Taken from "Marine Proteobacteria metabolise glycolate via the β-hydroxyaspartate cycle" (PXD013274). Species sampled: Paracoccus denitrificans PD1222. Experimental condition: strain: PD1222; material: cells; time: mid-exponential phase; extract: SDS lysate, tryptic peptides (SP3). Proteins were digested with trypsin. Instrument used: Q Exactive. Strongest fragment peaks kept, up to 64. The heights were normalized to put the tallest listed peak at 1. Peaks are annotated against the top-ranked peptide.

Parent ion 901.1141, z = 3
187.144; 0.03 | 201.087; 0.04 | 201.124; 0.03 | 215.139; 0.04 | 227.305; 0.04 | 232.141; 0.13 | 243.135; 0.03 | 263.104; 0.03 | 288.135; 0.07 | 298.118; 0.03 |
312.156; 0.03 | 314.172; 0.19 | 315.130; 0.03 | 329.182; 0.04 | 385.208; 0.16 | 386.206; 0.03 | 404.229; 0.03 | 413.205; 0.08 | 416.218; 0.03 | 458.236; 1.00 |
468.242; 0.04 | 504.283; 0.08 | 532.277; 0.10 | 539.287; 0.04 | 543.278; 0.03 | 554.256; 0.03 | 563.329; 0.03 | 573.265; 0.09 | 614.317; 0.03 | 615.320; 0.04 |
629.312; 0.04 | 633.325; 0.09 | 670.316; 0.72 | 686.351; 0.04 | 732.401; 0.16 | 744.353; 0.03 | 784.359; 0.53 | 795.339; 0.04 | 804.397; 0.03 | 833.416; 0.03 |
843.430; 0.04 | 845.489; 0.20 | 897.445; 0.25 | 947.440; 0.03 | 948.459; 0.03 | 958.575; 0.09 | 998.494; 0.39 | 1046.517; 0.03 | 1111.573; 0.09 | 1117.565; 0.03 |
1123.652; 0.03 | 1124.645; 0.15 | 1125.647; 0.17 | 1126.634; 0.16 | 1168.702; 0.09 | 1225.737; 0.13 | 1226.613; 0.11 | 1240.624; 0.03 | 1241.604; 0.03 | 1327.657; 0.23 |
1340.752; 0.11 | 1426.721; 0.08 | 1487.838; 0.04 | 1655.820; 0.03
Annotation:
ion	m/z
y2	232.14
y4	458.24
y5	573.27
y6	670.32
y7	784.36
y8	897.45
y9	998.49
y10	1111.57
y11	1226.61
y12	1327.66
y13	1426.72
y16	1655.82
b3	314.17
b4	385.21
b5	532.28
b6	633.33
b10	947.44
b11	1046.52
b12	1117.57
b6-H2O	615.32
b7-H2O	686.35
a5	504.28
internal IT-CO	187.14
internal EA	201.09
internal VT	201.12
internal IT	215.14
internal LE	243.14
internal AGAD	315.13
internal TLN	329.18
Rank 1: ALEAFTAGADVASAVTDITLNPDPEGR
Certainty: 0.99
Calculated mass: 2700.3243 Da
Matched intensity: 68%
Bond coverage: 18 of 26
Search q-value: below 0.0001
Source protein: Thiamine-phosphate diphosphorylase (Pden_0038, A1AY11)
Position in protein: 163-189
Precursor neutral mass: 2700.320 Da